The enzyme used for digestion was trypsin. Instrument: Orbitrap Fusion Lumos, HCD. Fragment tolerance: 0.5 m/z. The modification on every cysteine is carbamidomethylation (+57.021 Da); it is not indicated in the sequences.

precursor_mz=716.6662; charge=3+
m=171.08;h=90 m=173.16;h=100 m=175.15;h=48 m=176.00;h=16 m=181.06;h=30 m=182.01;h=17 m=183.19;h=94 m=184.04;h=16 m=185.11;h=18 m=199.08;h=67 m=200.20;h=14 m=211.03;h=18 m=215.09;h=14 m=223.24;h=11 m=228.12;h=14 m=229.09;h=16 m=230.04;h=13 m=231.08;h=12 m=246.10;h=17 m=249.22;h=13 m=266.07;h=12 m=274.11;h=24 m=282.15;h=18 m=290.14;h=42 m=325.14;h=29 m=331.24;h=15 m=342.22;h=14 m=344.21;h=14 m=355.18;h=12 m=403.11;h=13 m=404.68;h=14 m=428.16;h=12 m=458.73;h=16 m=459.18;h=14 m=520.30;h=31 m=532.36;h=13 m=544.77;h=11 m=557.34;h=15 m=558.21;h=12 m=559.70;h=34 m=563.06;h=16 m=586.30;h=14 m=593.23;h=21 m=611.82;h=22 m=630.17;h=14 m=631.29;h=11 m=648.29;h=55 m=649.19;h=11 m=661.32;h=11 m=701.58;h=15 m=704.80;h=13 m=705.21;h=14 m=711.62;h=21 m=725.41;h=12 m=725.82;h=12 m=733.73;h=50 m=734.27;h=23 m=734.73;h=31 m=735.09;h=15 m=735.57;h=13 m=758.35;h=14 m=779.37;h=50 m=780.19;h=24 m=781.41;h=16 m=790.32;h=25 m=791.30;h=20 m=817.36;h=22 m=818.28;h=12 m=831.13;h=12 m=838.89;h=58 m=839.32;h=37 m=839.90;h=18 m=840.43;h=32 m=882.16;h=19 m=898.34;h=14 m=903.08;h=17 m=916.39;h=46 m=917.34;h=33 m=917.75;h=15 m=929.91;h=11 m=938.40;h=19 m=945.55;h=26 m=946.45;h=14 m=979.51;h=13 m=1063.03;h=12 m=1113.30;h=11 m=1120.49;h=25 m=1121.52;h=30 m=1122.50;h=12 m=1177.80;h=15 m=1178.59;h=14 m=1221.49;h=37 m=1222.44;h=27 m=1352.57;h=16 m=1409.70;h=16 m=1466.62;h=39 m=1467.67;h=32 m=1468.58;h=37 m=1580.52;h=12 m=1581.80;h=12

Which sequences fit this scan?
1. TATPTPLGGMTGFHMQTEDR	99%

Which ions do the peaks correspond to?
173.16: b(2); 175.15: y(1); 246.10: a(3); 274.11: b(3); 290.14: y(2); 458.73: y(7)(2+); 520.30: y(4); 532.36: y(8)(2+); 559.70: y(15)(3+); 648.29: y(5); 649.19: y(5)+i; 705.21: y(12)(2+); 733.73: y(13)(2+); 779.37: y(6); 780.19: y(6)+i; 790.32: y(14)(2+); 838.89: y(15)(2+); 898.34: y(7)-H2O; 916.39: y(7); 917.34: y(7)+i; 929.91: b(18)(2+); 938.40: y(17)(2+); 1120.49: y(9); 1221.49: y(10); 1222.44: y(10)+i; 1352.57: y(11); 1409.70: y(12); 1466.62: y(13); 1467.67: y(13)+i

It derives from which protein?
Splicing factor 3B subunit 1 (SF3B1, O75533), residues 432 to 451.